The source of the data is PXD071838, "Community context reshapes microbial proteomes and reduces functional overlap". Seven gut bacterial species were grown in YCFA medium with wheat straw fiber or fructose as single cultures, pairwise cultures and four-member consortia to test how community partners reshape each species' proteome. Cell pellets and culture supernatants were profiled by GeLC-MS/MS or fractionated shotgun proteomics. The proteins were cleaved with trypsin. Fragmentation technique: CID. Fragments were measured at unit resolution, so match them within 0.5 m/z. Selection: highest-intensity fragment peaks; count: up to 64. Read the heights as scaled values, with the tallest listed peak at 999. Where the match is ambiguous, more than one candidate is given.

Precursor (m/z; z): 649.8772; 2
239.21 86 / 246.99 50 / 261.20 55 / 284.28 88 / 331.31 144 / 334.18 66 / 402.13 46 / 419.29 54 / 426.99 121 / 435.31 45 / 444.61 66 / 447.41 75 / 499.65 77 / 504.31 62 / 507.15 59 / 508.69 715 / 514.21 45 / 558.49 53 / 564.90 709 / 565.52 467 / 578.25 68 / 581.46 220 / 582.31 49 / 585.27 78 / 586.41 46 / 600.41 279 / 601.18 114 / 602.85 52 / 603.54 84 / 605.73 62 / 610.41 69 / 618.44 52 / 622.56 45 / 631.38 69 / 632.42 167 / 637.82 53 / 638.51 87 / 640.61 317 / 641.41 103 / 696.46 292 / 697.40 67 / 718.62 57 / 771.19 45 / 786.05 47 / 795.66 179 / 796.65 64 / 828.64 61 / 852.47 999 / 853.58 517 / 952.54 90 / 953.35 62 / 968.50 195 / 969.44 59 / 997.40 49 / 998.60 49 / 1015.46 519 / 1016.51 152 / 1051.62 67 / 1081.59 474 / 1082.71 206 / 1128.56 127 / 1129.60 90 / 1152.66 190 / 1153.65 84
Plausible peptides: {"VALYGVDHLIAK": 0.99}
Modifications: none | Elemental formula: C61H99N15O16 | Calculated monoisotopic mass: 1297.7394 Da | Explained intensity: 74% | Cleavages seen: 10 of 11 | Protein's organism: Butyrivibrio fibrisolvens | Order taken from the database: H8-L9
Explained peaks:
239.21 86 [none] / 246.99 50 [none] / 261.20 55 [none] / 284.28 88 [b3] / 331.31 144 [y3] / 334.18 66 [none] / 402.13 46 [none] / 419.29 54 [a4] / 426.99 121 [y8²⁺] / 435.31 45 [none] / 444.61 66 [none] / 447.41 75 [b4] / 499.65 77 [none] / 504.31 62 [b5] / 507.15 59 [none] / 508.69 715 [y9²⁺] / 514.21 45 [none] / 558.49 53 [none] / 564.90 709 [y10²⁺] / 565.52 467 [none] / 578.25 68 [none] / 581.46 220 [y5] / 582.31 49 [y5 iso1] / 585.27 78 [b6-H2O] / 586.41 46 [none] / 600.41 279 [y11²⁺] / 601.18 114 [none] / 602.85 52 [none] / 603.54 84 [b6] / 605.73 62 [none] / 610.41 69 [none] / 618.44 52 [none] / 622.56 45 [none] / 631.38 69 [none] / 632.42 167 [none] / 637.82 53 [none] / 638.51 87 [none] / 640.61 317 [precursor-H2O²⁺] / 641.41 103 [none] / 696.46 292 [y6] / 697.40 67 [y6 iso1] / 718.62 57 [none] / 771.19 45 [none] / 786.05 47 [none] / 795.66 179 [y7] / 796.65 64 [y7 iso1] / 828.64 61 [none] / 852.47 999 [y8] / 853.58 517 [y8 iso1] / 952.54 90 [none] / 953.35 62 [none] / 968.50 195 [b9] / 969.44 59 [b9 iso1] / 997.40 49 [none] / 998.60 49 [y9-NH3] / 1015.46 519 [y9] / 1016.51 152 [y9 iso1] / 1051.62 67 [none] / 1081.59 474 [b10] / 1082.71 206 [b10 iso1] / 1128.56 127 [y10] / 1129.60 90 [y10 iso1] / 1152.66 190 [b11] / 1153.65 84 [b11 iso1]